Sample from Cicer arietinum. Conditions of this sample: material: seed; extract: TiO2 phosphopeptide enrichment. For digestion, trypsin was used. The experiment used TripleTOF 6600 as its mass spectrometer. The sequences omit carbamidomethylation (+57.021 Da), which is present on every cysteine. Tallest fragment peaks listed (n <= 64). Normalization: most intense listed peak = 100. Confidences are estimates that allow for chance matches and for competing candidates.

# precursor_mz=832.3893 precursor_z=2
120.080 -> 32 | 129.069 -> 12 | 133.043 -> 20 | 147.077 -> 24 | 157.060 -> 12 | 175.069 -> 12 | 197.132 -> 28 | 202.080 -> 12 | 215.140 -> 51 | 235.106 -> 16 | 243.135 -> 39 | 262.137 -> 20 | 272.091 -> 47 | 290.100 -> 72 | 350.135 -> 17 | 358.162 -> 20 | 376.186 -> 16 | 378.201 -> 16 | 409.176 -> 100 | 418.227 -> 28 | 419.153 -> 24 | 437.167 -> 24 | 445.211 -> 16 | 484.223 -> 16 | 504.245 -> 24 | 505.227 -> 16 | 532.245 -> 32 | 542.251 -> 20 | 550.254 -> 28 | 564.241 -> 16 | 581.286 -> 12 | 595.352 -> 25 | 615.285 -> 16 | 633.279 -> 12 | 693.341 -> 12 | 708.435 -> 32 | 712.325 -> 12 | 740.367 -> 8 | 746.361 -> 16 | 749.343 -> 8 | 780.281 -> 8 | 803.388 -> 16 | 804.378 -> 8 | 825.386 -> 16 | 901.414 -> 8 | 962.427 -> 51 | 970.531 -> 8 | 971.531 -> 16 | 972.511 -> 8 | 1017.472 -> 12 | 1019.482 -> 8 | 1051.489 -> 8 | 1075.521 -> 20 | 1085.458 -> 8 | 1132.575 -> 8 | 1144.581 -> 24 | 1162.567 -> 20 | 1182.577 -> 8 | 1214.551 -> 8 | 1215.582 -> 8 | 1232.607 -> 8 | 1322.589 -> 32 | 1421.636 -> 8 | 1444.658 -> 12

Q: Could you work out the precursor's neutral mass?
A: Take the m/z, subtract 1.00728, multiply what remains by 2, and you get 1662.764 Da.

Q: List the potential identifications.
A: EIVCSLSYMYGVDK [near certain, 99%]

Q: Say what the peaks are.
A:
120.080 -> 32 unknown | 129.069 -> 12 unknown | 133.043 -> 20 imm(C(cam)) | 147.077 -> 24 unknown | 157.060 -> 12 unknown | 175.069 -> 12 unknown | 197.132 -> 28 unknown | 202.080 -> 12 unknown | 215.140 -> 51 a2 | 235.106 -> 16 unknown | 243.135 -> 39 b2 | 262.137 -> 20 y2 | 272.091 -> 47 unknown | 290.100 -> 72 unknown | 350.135 -> 17 unknown | 358.162 -> 20 unknown | 376.186 -> 16 unknown | 378.201 -> 16 unknown | 409.176 -> 100 unknown | 418.227 -> 28 y4 | 419.153 -> 24 unknown | 437.167 -> 24 unknown | 445.211 -> 16 unknown | 484.223 -> 16 b4-H2O | 504.245 -> 24 unknown | 505.227 -> 16 unknown | 532.245 -> 32 unknown | 542.251 -> 20 unknown | 550.254 -> 28 unknown | 564.241 -> 16 unknown | 581.286 -> 12 y5 | 595.352 -> 25 unknown | 615.285 -> 16 unknown | 633.279 -> 12 unknown | 693.341 -> 12 unknown | 708.435 -> 32 unknown | 712.325 -> 12 y6 | 740.367 -> 8 unknown | 746.361 -> 16 unknown | 749.343 -> 8 unknown | 780.281 -> 8 unknown | 803.388 -> 16 unknown | 804.378 -> 8 unknown | 825.386 -> 16 unknown | 901.414 -> 8 unknown | 962.427 -> 51 y8 | 970.531 -> 8 unknown | 971.531 -> 16 unknown | 972.511 -> 8 unknown | 1017.472 -> 12 unknown | 1019.482 -> 8 unknown | 1051.489 -> 8 unknown | 1075.521 -> 20 y9 | 1085.458 -> 8 unknown | 1132.575 -> 8 unknown | 1144.581 -> 24 unknown | 1162.567 -> 20 y10 | 1182.577 -> 8 unknown | 1214.551 -> 8 unknown | 1215.582 -> 8 unknown | 1232.607 -> 8 unknown | 1322.589 -> 32 y11 | 1421.636 -> 8 y12 | 1444.658 -> 12 unknown

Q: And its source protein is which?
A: ATP-dependent 6-phosphofructokinase (LOC101514136, A0A1S2Z962), residues 113 to 126.